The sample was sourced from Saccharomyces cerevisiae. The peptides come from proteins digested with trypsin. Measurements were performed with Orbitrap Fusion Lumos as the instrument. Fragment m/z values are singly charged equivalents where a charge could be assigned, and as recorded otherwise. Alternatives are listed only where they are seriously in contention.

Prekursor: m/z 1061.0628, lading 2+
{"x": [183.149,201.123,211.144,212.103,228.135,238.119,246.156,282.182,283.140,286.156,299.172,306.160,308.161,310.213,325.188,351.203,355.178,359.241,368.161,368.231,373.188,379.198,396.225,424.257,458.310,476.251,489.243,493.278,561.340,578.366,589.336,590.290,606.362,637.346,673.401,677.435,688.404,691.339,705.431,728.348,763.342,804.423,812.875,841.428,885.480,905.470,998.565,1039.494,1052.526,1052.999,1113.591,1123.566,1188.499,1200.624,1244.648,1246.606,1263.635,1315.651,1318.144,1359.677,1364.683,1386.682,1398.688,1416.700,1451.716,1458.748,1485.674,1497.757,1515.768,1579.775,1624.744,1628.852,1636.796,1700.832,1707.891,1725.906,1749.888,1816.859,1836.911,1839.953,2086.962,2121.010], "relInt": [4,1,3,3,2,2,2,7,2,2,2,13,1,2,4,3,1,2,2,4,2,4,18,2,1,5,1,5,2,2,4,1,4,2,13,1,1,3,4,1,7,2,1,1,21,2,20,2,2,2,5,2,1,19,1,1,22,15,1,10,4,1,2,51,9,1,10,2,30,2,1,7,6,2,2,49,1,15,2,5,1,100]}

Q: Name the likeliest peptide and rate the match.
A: PALNPIVTDSDLPDSQVLAR
Probability correct: 99%

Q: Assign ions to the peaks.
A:
ion	m/z
int. PI-CO	183.149
int. VT	201.123
int. PI	211.144
int. NP	212.103
int. LN	228.135
y2	246.156
b3	282.182
int. ALN	299.172
int. PIV	310.213
int. LNP	325.188
y3	359.241
a4	368.231
b4-NH3	379.198
b4	396.225
int. NPIV	424.257
y4	458.310
b5-NH3	476.251
b5	493.278
a6	578.366
b6-NH3	589.336
b6	606.362
y6	673.401
a7	677.435
b7-NH3	688.404
b7	705.431
y8	885.480
y9	998.565
y10	1113.591
b11	1123.566
y11	1200.624
y12	1315.651
y13-H2O	1398.688
y13	1416.700
y14-H2O	1497.757
y14	1515.768
y15	1628.852
y16-H2O	1707.891
y16	1725.906
y17	1839.953

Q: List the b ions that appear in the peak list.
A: b3, b4, b5, b6, b7 and b11.

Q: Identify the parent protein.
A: Protein SPA2 (SPA2, P23201), residues 213 to 232.

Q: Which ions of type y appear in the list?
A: y2, y3, y4, y6, y8, y9, y10, y11, y12, y13, y14, y15, y16 and y17.

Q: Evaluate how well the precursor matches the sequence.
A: Compared with the calculated m/z (1061.0630), the error amounts to -0.1 ppm.